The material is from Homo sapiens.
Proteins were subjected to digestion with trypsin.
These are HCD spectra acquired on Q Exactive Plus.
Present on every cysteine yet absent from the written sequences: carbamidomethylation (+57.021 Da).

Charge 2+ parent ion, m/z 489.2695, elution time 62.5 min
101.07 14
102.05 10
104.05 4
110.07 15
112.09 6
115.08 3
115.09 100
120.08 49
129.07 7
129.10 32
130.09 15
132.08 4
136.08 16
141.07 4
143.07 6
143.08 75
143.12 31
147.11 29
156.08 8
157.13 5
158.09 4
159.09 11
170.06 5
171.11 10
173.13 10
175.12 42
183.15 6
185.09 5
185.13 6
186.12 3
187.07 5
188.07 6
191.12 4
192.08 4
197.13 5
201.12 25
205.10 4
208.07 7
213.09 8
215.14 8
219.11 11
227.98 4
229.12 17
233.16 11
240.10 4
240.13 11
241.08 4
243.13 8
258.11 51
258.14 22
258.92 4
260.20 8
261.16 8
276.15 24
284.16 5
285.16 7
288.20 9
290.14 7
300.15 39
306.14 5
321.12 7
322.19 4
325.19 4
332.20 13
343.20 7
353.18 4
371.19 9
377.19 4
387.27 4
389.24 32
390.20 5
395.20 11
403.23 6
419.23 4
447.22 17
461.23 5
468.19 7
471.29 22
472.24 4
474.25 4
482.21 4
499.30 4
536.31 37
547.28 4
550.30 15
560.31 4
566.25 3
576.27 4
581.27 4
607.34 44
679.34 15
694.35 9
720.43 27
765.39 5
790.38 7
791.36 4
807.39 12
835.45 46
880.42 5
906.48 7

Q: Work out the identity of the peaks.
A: 115.09 [a2] | 143.08 [b2] | 258.11 [b3] | 120.08 [imm. F] | 835.45 [y7] | 607.34 [y5] | 300.15 [int ADL] | 536.31 [y4] | 129.10 [y1-H2O] | 389.24 [y3] | 147.11 [y1] | 720.43 [y6] | 201.12 [int DL-CO] | 276.15 [y2] | 258.14 [y2-H2O] | 229.12 [int DL] | 447.22 [int DLAF] | 130.09 [y1-NH3] | 332.20 [int LAF] | 233.16 [int FL-CO] | 219.11 [int AF] | 102.05 [imm. E] | 371.19 [b4] | 215.14 [int LE-CO] | 243.13 [int LE] | 261.16 [int FL] | 343.20 [a4] | 906.48 [y8] | 185.13 [int LA] | 187.07 [int AD] | 157.13 [int LA-CO] | 390.20 [int FLE] | 353.18 [b4-H2O] | 191.12 [int AF-CO] | 240.10 [b3-H2O]

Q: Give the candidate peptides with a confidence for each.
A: AADLAFLEK
Reliability: 99%
Competing matches: nothing close
Apparently also in the isolation window: GLQEFLDR (2+, m/z 489.26): 171.11 [b2] | 175.12 [y1] | 290.14 [y2] | 403.23 [y3] | 550.30 [y4] | 679.34 [y5] | 807.39 [y6]